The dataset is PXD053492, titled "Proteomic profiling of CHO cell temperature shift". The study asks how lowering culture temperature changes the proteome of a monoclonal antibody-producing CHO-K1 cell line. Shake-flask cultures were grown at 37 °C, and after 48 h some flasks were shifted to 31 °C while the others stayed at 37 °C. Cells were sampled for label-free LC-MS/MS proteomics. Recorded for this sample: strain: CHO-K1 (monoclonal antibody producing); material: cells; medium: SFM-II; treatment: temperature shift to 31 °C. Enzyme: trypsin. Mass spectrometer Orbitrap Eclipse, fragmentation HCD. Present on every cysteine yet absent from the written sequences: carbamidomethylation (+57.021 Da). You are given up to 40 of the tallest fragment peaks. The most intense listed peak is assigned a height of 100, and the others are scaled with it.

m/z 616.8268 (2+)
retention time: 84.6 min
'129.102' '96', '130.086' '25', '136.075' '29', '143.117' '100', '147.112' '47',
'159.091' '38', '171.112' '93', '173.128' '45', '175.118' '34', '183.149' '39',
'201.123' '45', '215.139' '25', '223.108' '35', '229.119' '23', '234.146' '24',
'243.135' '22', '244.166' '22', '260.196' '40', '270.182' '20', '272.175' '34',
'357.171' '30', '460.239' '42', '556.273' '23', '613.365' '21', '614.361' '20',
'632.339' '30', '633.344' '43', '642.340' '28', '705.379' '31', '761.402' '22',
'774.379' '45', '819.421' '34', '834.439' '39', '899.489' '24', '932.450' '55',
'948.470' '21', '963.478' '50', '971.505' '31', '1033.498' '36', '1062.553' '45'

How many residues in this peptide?
11 residues.

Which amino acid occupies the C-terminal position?
Residue: lysine (K).

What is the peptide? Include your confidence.
AVVEEM[Oxidation]QGLLK, very high, 99%

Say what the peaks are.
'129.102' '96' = y1-H2O, '130.086' '25' = y1-NH3, '136.075' '29' = unknown, '143.117' '100' = a2, '147.112' '47' = y1,
'159.091' '38' = unknown, '171.112' '93' = b2, '173.128' '45' = unknown, '175.118' '34' = unknown, '183.149' '39' = unknown,
'201.123' '45' = unknown, '215.139' '25' = unknown, '223.108' '35' = unknown, '229.119' '23' = unknown, '234.146' '24' = unknown,
'243.135' '22' = unknown, '244.166' '22' = unknown, '260.196' '40' = y2, '270.182' '20' = b3, '272.175' '34' = unknown,
'357.171' '30' = unknown, '460.239' '42' = unknown, '556.273' '23' = unknown, '613.365' '21' = unknown, '614.361' '20' = unknown,
'632.339' '30' = unknown, '633.344' '43' = unknown, '642.340' '28' = unknown, '705.379' '31' = unknown, '761.402' '22' = unknown,
'774.379' '45' = unknown, '819.421' '34' = unknown, '834.439' '39' = y7, '899.489' '24' = unknown, '932.450' '55' = unknown,
'948.470' '21' = unknown, '963.478' '50' = y8, '971.505' '31' = unknown, '1033.498' '36' = unknown, '1062.553' '45' = y9

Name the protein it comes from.
Transducin beta-like protein 2 (Tbl2, A0A3L7HMJ0), residues 403 to 413 (shared; other genes: 1).

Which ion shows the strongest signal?
What appears at m/z 143.117 is a2, namely the first 2 residues (AV), charge 1+, minus CO.

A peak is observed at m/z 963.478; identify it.
m/z 963.478 = y8; the last 8 residues (EEMQGLLK), charge 1+.